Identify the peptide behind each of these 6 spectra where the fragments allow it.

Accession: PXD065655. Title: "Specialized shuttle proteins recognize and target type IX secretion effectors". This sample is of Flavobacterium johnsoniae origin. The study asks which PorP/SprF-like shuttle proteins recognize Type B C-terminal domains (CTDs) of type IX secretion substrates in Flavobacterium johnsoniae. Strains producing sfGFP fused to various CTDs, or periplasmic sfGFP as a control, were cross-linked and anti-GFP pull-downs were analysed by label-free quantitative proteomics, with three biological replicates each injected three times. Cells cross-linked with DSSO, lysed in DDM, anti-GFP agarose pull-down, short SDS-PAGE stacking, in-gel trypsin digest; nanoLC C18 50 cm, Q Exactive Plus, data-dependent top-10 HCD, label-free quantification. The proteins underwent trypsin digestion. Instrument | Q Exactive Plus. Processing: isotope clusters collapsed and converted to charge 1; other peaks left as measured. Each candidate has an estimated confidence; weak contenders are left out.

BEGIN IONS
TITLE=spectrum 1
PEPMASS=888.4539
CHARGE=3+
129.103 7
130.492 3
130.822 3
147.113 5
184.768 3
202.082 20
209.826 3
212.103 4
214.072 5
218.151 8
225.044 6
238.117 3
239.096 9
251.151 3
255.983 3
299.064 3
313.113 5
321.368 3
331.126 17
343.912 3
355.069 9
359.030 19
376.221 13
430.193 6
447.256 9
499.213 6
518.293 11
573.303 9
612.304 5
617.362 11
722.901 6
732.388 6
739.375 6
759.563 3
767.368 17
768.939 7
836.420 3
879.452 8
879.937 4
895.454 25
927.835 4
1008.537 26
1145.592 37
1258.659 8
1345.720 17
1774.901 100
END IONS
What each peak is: -
Sequences that fit: unknown

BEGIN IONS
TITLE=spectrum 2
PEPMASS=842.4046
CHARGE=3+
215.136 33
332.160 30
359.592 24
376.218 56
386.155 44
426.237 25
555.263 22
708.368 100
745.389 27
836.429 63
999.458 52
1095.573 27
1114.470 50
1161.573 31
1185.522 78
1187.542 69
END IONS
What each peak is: 708.368 y6, 1185.522 y11, 836.429 y8, 376.218 y3, 999.458 y9, 332.160 b3-H2O, 426.237 int. PLSQ
Sequences that fit:
1) YSVPLSQTFAVFADM[Dioxidation]GAGFQTQK	tentative, 40%
2) anything else	tentative, 60%

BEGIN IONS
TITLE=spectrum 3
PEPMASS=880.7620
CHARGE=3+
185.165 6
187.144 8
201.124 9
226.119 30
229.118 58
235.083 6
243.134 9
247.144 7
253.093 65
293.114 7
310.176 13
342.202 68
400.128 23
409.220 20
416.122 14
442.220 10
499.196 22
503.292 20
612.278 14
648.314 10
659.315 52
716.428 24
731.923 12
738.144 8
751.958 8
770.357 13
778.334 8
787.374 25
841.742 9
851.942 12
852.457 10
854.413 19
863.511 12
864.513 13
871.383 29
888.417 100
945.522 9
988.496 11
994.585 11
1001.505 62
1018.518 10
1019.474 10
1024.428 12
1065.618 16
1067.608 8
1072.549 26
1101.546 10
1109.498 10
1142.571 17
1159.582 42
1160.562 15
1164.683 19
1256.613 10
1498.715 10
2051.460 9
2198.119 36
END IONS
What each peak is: 888.417 y7, 1001.505 y8, 659.315 y5, 1159.582 y10, 871.383 y7-NH3, 1072.549 y9, 787.374 y6, 716.428 b6, 409.220 y3, 1142.571 b9, 770.357 y6-NH3, 864.513 b7 iso1, 863.511 b7, 1256.613 b11, 1019.474 y18++, 1498.715 y14
Sequences that fit:
1) KYPTLLFC[Trioxidation]QGGPQSALTQSYSFR	fairly confident, 85%
2) anything else	doubtful, 15%
Share of listed intensity explained: 41%
From protein: Dipeptidyl aminopeptidase/acylaminoacyl peptidase (SAMN05444388_111135, A0A1M5THK4)
Location: 402-424

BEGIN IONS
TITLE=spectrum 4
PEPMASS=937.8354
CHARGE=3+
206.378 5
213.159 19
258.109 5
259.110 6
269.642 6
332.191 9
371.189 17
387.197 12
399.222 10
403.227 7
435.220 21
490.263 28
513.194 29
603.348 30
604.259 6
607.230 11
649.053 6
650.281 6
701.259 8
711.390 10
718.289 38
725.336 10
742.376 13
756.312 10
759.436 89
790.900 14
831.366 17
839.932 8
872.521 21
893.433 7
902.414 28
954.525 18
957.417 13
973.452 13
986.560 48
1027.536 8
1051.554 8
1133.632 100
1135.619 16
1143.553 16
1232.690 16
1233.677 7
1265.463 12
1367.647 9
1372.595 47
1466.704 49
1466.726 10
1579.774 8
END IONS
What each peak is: 1133.632 y11, 759.436 y8, 1466.704 b14, 986.560 y10, 603.348 y6, 513.194 int. PNN[Deamidated]AD, 490.263 y5, 872.521 y9, 213.159 b2, 954.525 b9, 371.189 int. GEAL, 1232.690 y12, 711.390 b7, 725.336 b14-NH3++, 399.222 b4, 332.191 y3, 1579.774 b15, 839.932 b16++, 403.227 y4, 258.109 int. GEA
Sequences that fit:
1) LVGEALQKDPNN[Deamidated]ADLVFNLGVLSANAK	tentative, 55%
2) LVGEALQKDPN[Deamidated]NADLVFNLGVLSANAK	tentative, 40%
The site of the modification is ambiguous.
From protein: Tetratricopeptide TPR_2 repeat protein (Fjoh_2585, A5FGQ1)
Location: 287-313

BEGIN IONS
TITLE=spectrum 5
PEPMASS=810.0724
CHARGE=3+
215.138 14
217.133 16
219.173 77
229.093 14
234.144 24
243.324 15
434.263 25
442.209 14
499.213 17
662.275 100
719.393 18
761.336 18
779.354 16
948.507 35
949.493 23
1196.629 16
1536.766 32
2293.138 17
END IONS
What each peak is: 662.275 b5, 948.507 y9, 1536.766 y14-H2O, 434.263 y4, 234.144 y2, 719.393 y7, 761.336 b6, 499.213 b4, 1196.629 y11, 229.093 int. NN
Sequences that fit:
1) [Acetyl]-LDNNYVLPFNTFTQEGVTVSK	tentative, 40%
2) anything else	tentative, 60%

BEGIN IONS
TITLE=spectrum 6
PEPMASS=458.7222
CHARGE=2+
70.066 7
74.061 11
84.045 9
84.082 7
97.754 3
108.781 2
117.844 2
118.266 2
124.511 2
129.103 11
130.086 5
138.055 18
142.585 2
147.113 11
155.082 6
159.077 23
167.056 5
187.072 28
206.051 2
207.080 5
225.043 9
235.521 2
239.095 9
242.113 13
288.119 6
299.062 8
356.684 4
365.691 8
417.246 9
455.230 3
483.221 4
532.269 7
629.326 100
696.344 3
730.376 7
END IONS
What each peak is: 629.326 y6, 187.072 b2, 159.077 a2, 147.113 y1, 129.103 y1-H2O, 74.061 imm T, 417.246 y4, 365.691 y7++, 532.269 y5, 84.082 imm K-NH3, 70.066 imm P, 730.376 y7, 288.119 b3, 130.086 y1-NH3, 483.221 int. PN[Deamidated]GNV, 356.684 y7-H2O++
Sequences that fit:
1) DATPN[Deamidated]GNVK	confident, 98%
Share of listed intensity explained: 70%
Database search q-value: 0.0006
From protein: Large ribosomal subunit protein uL14 (rplN, A5FMZ0)
Location: 45-53